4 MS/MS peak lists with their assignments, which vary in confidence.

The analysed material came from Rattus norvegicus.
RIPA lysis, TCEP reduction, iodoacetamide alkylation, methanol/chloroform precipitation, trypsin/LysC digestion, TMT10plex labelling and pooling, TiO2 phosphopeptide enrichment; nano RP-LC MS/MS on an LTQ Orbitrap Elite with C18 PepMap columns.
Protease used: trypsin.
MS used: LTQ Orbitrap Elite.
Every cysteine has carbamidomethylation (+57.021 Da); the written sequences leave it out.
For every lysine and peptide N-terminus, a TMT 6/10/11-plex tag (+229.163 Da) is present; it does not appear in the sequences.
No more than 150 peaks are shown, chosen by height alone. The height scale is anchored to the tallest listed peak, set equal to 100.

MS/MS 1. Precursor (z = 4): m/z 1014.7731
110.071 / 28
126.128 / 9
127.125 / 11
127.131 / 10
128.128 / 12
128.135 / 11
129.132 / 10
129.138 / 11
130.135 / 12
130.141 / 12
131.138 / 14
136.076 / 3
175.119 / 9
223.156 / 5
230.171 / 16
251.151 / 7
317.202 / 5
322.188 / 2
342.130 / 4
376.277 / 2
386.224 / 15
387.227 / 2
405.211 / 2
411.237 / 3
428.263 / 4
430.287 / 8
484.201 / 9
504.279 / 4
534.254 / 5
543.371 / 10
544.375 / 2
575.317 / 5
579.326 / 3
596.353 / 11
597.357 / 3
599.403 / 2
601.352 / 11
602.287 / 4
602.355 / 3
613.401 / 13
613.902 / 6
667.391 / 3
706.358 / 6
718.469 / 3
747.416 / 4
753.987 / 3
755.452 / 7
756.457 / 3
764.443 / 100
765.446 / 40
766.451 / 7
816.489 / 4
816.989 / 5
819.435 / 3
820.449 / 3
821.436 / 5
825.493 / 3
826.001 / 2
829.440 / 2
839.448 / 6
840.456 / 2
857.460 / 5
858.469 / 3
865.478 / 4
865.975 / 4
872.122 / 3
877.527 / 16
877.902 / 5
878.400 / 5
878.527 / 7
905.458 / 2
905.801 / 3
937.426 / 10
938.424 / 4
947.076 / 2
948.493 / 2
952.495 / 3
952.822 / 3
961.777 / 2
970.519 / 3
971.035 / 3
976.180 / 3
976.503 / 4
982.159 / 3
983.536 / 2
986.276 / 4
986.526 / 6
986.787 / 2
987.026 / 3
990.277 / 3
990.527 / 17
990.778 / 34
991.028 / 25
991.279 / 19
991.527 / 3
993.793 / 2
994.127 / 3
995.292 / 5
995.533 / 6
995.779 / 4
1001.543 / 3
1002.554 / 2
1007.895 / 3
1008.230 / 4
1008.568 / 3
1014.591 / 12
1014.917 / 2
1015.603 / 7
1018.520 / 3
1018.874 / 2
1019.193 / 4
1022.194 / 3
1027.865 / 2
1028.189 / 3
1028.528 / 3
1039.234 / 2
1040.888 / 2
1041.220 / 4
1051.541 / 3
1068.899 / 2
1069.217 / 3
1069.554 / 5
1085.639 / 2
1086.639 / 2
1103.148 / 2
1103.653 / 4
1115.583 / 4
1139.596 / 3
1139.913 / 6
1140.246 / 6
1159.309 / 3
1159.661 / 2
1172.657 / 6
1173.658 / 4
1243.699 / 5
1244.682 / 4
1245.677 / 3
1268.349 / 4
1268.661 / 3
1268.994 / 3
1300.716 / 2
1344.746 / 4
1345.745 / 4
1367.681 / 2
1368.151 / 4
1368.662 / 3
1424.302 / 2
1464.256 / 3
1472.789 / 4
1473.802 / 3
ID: SS[Phospho]PQLDPLRKS[Phospho]PTMEQAVQTASAHLPAPAPVGR, fairly high; SS[Phospho]PQLDPLRKSPT[Phospho]MEQAVQTASAHLPAPAPVGR, very low
Share of listed intensity explained: 51%
Matched peaks under the best match: immonium H = 110.07, reporter ion = 126.13, reporter ion = 127.13, reporter ion = 127.13, reporter ion = 128.13, reporter ion = 128.14, reporter ion = 129.13, reporter ion = 129.14, reporter ion = 130.14, reporter ion = 130.14, reporter ion = 131.14, y1 = 175.12, internal HL-CO = 223.16, cleaved tag = 230.17, internal HL = 251.15, b1 = 317.20, internal AHL = 322.19, b2-H3PO4 = 386.22, b2-H3PO4 isotope = 387.23, y4-NH3 = 411.24, y4 = 428.26, b2 = 484.20, y6-NH3 = 579.33, y6 = 596.35, y6 isotope = 597.36, y7 = 667.39, y8-NH3 = 747.42, y8 = 764.44, y8 isotope = 765.45, y8 2nd isotope = 766.45, b6-H3PO4 = 839.45, b6-H3PO4 isotope = 840.46, b11-H3PO4^2+ = 865.48, b11-H3PO4^2+ isotope = 865.98, y9 = 877.53, y9 isotope = 878.53, b11-H2O^2+ = 905.46, b6 = 937.43, b6 isotope = 938.42, p-H3PO4^4+ = 990.28, y12 = 1172.66, y12 isotope = 1173.66, y13 = 1243.70, y14 = 1344.75, y14 isotope = 1345.75, y15 = 1472.79, y15 isotope = 1473.80

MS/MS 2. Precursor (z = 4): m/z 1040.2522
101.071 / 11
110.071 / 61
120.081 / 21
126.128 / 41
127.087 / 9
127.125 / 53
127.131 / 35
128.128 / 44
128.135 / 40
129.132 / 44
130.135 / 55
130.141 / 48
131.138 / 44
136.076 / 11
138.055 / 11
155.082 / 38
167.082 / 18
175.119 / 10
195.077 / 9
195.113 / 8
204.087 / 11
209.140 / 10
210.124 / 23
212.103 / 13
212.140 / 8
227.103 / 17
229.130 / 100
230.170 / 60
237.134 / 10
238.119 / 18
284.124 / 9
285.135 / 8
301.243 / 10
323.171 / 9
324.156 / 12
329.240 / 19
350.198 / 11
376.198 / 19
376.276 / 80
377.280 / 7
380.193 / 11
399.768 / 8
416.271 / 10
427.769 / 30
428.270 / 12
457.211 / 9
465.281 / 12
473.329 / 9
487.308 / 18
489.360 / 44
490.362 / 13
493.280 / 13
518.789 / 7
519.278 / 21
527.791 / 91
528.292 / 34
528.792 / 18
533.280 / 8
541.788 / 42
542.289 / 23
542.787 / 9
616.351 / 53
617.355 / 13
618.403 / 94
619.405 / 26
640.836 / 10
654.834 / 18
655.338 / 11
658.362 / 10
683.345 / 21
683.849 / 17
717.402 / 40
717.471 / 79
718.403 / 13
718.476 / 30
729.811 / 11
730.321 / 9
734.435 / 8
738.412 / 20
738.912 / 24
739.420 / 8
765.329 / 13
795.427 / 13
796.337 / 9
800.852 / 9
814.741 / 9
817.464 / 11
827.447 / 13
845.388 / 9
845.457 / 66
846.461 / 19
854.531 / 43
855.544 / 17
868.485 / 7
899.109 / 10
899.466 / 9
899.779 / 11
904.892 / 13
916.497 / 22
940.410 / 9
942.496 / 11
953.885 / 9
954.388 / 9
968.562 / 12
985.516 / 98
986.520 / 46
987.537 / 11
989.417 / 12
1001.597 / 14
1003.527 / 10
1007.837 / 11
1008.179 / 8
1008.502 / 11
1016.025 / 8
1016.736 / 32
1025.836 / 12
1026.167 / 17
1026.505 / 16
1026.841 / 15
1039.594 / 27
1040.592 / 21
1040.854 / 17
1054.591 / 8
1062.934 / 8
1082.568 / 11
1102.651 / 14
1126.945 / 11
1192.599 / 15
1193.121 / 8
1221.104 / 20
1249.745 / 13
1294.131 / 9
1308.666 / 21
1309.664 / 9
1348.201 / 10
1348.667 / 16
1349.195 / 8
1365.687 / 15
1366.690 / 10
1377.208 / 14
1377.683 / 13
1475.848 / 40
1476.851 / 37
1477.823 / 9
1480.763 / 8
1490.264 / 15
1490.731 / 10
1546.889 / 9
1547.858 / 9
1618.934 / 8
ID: VSAETQAS[Phospho]PPEGPGTGPSEEGHEAAPEFTFHVEIK, high
Share of listed intensity explained: 59%
Matched peaks: immonium Q = 101.07, immonium H = 110.07, immonium F = 120.08, reporter ion = 126.13, internal GP-CO = 127.09, reporter ion = 127.13, reporter ion = 127.13, reporter ion = 128.13, reporter ion = 128.14, reporter ion = 129.13, reporter ion = 130.14, reporter ion = 130.14, reporter ion = 131.14, internal GP = 155.08, internal PP = 195.11, internal HV-CO = 209.14, internal GPG = 212.10, internal PE = 227.10, cleaved tag = 230.17, internal HV = 237.13, internal PEG = 284.12, internal FH = 285.14, a1 = 301.24, internal PPE = 324.16, b1 = 329.24, y1 = 376.28, y1 isotope = 377.28, b2 = 416.27, y5^2+ = 427.77, y5^2+ isotope = 428.27, b3 = 487.31, y2 = 489.36, y2 isotope = 490.36, b4 = 616.35, b4 isotope = 617.36, y3 = 618.40, y3 isotope = 619.41, b5 = 717.40, y4 = 717.47, b5 isotope = 718.40, y4 isotope = 718.48, y10^2+ = 738.41, y10^2+ isotope = 738.91, y10^2+ 2nd isotope = 739.42, a6 = 817.46, b6-H2O = 827.45, b6 = 845.46, b6 isotope = 846.46, y5 = 854.53, y23^3+ = 899.11, b7-NH3 = 899.47, b7 = 916.50, y14^2+ = 942.50, b8-H3PO4 = 985.52, b8-H3PO4 isotope = 986.52, y6 = 1001.60, y27^3+ = 1025.84, y27^3+ isotope = 1026.17, y27^3+ 2nd isotope = 1026.51, y27^3+ 3rd isotope = 1026.84, b9-H3PO4 = 1082.57, y7 = 1102.65, b11-H3PO4 = 1308.67, b11-H3PO4 isotope = 1309.66, b12-H3PO4 = 1365.69, b12-H3PO4 isotope = 1366.69

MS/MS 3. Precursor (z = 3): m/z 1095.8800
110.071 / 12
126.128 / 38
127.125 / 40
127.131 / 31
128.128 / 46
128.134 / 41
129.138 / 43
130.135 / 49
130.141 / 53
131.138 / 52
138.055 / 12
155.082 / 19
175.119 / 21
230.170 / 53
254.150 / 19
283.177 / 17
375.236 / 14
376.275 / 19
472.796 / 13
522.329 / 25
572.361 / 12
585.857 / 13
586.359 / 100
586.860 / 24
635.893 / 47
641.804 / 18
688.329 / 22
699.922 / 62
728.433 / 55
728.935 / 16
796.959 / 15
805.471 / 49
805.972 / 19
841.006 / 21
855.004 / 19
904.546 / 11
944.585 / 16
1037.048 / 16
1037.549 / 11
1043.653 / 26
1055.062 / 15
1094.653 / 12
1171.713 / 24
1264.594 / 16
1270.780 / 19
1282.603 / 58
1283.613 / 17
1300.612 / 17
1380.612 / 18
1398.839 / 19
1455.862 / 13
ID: DKELVQVQGPGVVPGVDNES[Phospho]ASS[Phospho]SIR, low; DKELVQVQGPGVVPGVDNESAS[Phospho]S[Phospho]SIR, very low; DKELVQVQGPGVVPGVDNES[Phospho]AS[Phospho]SSIR, very low
Matched peaks under the best match: reporter ion = 126.13, reporter ion = 127.13, reporter ion = 127.13, reporter ion = 128.13, reporter ion = 128.13, reporter ion = 129.14, reporter ion = 130.14, reporter ion = 130.14, reporter ion = 131.14, internal GP = 155.08, y1 = 175.12, cleaved tag = 230.17, internal PGV = 254.15, y3 = 375.24, b4^2+ = 472.80, b5^2+ = 522.33, b6^2+ = 586.36, b6^2+ isotope = 586.86, b7^2+ = 635.89, b8^2+ = 699.92, b9^2+ = 728.43, b9^2+ isotope = 728.94, b11-NH3^2+ = 796.96, b11^2+ = 805.47, b11^2+ isotope = 805.97, b12^2+ = 855.00, b13^2+ = 904.55, b4 = 944.59, b5 = 1043.65, b6 = 1171.71, b7 = 1270.78, b8 = 1398.84, b9 = 1455.86

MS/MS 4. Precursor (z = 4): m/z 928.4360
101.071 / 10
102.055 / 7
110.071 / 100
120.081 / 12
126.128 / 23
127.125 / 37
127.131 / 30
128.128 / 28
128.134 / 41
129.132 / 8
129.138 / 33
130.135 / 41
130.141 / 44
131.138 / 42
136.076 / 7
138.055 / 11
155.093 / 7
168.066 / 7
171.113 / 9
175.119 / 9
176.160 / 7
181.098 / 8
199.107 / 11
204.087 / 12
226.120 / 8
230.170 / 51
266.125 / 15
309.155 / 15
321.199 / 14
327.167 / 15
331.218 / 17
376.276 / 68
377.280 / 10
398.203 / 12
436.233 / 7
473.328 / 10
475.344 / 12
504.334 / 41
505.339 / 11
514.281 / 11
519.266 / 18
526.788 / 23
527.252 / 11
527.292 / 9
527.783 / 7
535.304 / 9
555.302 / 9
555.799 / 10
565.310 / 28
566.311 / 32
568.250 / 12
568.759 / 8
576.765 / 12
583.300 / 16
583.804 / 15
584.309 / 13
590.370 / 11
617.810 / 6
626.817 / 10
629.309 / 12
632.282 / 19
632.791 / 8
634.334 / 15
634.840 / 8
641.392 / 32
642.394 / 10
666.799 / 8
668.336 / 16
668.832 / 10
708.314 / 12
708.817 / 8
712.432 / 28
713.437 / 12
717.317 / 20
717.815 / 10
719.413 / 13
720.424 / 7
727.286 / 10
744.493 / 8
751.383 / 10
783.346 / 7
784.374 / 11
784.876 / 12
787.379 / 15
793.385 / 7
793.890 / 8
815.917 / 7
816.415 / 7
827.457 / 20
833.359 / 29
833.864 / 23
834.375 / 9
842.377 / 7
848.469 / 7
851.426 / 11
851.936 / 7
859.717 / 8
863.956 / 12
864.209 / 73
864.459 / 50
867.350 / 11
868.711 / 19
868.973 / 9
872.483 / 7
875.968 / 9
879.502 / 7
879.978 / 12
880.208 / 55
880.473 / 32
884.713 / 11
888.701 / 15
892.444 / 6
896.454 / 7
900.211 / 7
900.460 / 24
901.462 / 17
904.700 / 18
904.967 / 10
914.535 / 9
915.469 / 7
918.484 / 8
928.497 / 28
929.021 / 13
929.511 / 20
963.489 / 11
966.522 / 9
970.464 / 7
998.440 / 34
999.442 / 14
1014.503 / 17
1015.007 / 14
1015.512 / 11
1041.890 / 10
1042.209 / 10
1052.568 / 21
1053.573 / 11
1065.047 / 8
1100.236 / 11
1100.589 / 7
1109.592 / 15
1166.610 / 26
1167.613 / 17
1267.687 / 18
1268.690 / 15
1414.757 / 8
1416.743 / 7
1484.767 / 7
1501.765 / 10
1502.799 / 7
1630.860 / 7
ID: TNS[Phospho]DSALHQSTMTPTQAESFTGGPQDAHQK, fairly high
Share of listed intensity explained: 58%
Matched peaks: immonium Q = 101.07, immonium E = 102.06, immonium H = 110.07, immonium F = 120.08, reporter ion = 126.13, reporter ion = 127.13, reporter ion = 127.13, reporter ion = 128.13, reporter ion = 128.13, reporter ion = 129.13, reporter ion = 129.14, reporter ion = 130.14, reporter ion = 130.14, reporter ion = 131.14, internal TP-CO = 171.11, internal TP-H2O = 181.10, internal TP = 199.11, internal PQ = 226.12, cleaved tag = 230.17, internal HQ = 266.13, internal PTQ-H2O = 309.16, y3^2+ = 321.20, internal PTQ = 327.17, b1 = 331.22, y1 = 376.28, y1 isotope = 377.28, internal PTQA = 398.20, y2 = 504.33, y2 isotope = 505.34, b3-H3PO4 = 514.28, b8-H3PO4^2+ = 519.27, y7^2+ = 526.79, y7^2+ isotope = 527.29, y8^2+ = 555.30, y8^2+ isotope = 555.80, b8^2+ = 568.25, b4-H3PO4 = 629.31, b9^2+ = 632.28, y10^2+ = 634.33, y10^2+ isotope = 634.84, y3 = 641.39, y3 isotope = 642.39, b10-H2O^2+ = 666.80, y4 = 712.43, y4 isotope = 713.44, b11-H2O^2+ = 717.32, b11-H2O^2+ isotope = 717.82, b4 = 727.29, y12^2+ = 751.38, b6-H3PO4 = 787.38, b13-H3PO4^2+ = 793.39, b13-H3PO4^2+ isotope = 793.89, y5 = 827.46, b13-H2O^2+ = 833.36, b13-H2O^2+ isotope = 833.86, y14^2+ = 851.43, b6-H2O = 867.35, b7-H3PO4 = 900.46, b7-H3PO4 isotope = 901.46, b7 = 998.44, b7 isotope = 999.44, y17^2+ = 1014.50, y17^2+ isotope = 1015.01, y17^2+ 2nd isotope = 1015.51, y7 = 1052.57, y7 isotope = 1053.57, y8 = 1109.59, y9 = 1166.61, y9 isotope = 1167.61, y12 = 1501.77